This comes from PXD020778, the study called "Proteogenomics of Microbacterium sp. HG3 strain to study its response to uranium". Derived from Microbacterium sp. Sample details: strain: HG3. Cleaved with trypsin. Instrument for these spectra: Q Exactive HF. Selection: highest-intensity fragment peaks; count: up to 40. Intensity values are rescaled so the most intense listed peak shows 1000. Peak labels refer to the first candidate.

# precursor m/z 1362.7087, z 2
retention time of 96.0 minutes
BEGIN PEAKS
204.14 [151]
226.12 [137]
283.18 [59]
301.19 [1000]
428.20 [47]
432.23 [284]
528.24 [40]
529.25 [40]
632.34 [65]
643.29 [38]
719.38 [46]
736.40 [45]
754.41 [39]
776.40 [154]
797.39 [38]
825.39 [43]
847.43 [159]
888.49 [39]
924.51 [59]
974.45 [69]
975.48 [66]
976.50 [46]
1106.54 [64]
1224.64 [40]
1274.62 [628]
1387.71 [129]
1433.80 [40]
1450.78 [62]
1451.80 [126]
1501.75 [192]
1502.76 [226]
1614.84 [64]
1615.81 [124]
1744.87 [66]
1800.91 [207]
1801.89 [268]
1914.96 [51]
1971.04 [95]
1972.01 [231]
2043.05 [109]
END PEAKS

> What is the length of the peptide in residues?
Peptide length = 28 residues.

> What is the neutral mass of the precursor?
2723.403 Da, which is the difference m/z − 1.00728 multiplied by 2.

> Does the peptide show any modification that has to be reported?
Nope.

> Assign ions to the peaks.
204.14 (y2 +GK); 301.19 (y3 +P); 432.23 (y4 +M); 632.34 (y6 +SI); 719.38 (y7 +S); 776.40 (y8 +G); 847.43 (y9 +A); 975.48 (y10 +Q); 1106.54 (y11 +M); 1274.62 (y13 +PA); 1387.71 (y14 +L); 1501.75 (y15 +N); 1614.84 (y16 +I); 1800.91 (y18 +GE); 1971.04 (y20 +GL); 754.41 (b8); 924.51 (b10 +GL); 1450.78 (b15); 283.18 (y3-H2O); 736.40 (b8-H2O); 226.12 (internal-PQ); 428.20 (internal-PAMQ); 1502.76 (y15 isotope)

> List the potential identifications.
LLSSGPQAGLGEINLPAMQAGSSIMPGK (99%)

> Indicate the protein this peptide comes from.
Aspartate ammonia-lyase (PWF71_09765, A0AAJ5V9R9, Microbacterium maritypicum), residues 303 to 330.

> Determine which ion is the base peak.
The m/z 301.19 peak is y3, meaning the last 3 residues (PGK), charge 1+.

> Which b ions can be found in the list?
b8, b10 and b15.